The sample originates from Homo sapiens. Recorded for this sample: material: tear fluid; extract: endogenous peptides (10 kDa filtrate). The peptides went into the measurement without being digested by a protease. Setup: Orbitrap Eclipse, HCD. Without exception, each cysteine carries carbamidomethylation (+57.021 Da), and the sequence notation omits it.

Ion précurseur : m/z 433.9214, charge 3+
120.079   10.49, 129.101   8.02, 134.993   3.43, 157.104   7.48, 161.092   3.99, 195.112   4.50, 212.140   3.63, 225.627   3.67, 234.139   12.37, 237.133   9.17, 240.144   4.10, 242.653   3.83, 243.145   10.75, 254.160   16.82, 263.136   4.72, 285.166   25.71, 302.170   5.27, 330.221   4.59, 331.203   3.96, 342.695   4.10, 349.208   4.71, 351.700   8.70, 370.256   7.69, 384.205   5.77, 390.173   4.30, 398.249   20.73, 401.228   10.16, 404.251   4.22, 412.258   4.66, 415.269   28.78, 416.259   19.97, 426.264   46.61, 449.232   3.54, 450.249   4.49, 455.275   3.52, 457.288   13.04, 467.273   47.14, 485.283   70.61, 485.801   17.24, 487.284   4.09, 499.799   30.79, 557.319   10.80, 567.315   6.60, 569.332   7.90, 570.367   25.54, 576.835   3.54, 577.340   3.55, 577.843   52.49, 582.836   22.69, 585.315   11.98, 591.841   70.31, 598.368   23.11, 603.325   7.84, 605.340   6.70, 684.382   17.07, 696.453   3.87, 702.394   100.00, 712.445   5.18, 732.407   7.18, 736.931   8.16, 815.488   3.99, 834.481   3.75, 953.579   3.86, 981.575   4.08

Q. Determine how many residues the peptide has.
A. Residue count: 11.

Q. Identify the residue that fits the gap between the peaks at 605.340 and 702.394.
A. A residue mass of 97.053, that of proline (P), matches the observed gap of 97.054.

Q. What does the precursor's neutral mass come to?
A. 1298.742 Da, obtained as 3 × (m/z − 1.00728).

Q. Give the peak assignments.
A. 302.17 [y3], 605.34 [y5], 702.39 [y6], 351.70 [y6++], 285.17 [b2], 398.25 [b3], 485.28 [b4], 243.15 [b4++], 598.37 [b5], 426.26 [b7++], 499.80 [b8++], 591.84 [b10++], 684.38 [y6-H2O], 342.70 [y6-H2O++], 467.27 [b4-H2O], 234.14 [b4-H2O++], 582.84 [b10-H2O++], 370.26 [a3], 457.29 [a4], 254.16 [internal PR], 401.23 [internal PRF], 585.32 [internal PRFPS], 120.08 [Imm-F]

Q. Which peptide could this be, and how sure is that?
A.
1. RQLSLPRFPSV: 99%

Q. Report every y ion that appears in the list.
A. y3, y5 and y6.

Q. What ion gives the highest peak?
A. At m/z 702.394 the ion is y6, which denotes the last 6 residues (PRFPSV), charge 1+.

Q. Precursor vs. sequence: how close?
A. Error in ppm: -2.7 (calculated m/z 433.9226).